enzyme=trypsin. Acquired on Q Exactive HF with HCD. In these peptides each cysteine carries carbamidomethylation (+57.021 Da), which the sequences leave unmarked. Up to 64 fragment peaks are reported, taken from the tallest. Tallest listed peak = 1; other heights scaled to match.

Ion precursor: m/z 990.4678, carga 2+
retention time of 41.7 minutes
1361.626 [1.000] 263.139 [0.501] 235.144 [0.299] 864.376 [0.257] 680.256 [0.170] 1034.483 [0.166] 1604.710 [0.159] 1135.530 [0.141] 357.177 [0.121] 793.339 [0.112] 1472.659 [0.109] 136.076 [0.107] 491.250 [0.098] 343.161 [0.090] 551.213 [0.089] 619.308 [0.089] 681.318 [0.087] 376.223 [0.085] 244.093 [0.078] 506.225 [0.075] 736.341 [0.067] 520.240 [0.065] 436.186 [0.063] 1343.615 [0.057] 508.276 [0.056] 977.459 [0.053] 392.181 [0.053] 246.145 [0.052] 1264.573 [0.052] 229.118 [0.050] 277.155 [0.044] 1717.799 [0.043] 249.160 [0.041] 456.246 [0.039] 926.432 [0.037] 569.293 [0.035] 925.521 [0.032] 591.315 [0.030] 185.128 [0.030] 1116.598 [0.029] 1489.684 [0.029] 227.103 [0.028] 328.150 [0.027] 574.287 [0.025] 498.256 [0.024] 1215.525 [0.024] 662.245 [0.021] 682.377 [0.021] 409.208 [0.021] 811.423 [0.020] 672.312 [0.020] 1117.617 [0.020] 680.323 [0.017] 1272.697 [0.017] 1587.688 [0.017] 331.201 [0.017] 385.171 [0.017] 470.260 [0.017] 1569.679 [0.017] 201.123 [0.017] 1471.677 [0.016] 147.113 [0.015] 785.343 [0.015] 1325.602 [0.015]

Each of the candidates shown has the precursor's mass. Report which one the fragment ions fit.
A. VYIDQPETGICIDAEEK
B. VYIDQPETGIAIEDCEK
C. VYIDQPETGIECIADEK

Option B: VYIDQPETGIAIEDCEK. The matched b and y ions number 15 for A, 19 for B and 15 for C.

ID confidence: confident
Peak identities:
* 136.076 = imm Y
* 147.113 = y1
* 185.128 = int IA
* 201.123 = int ID-CO
* 227.103 = int PE
* 229.118 = int ID
* 235.144 = a2
* 244.093 = int DQ
* 249.160 = int YI-CO
* 263.139 = b2
* 277.155 = int YI
* 328.150 = int PET
* 357.177 = int IDQ
* 376.223 = b3
* 385.171 = int PETG
* 392.181 = int YID
* 436.186 = y3
* 491.250 = b4
* 498.256 = int PETGI
* 520.240 = int YIDQ
* 551.213 = y4
* 569.293 = int PETGIA
* 591.315 = a5
* 619.308 = b5
* 662.245 = y5-H2O
* 672.312 = y12-H2O 2+
* 680.256 = y5
* 681.318 = y12 2+
* 736.341 = y13-H2O 2+
* 793.339 = y6
* 864.376 = y7
* 977.459 = y8
* 1034.483 = y9
* 1135.530 = y10
* 1264.573 = y11
* 1343.615 = y12-H2O
* 1361.626 = y12
* 1471.677 = y13-H2O
* 1472.659 = y13-NH3
* 1489.684 = y13
* 1587.688 = y14-NH3
* 1604.710 = y14
* 1717.799 = y15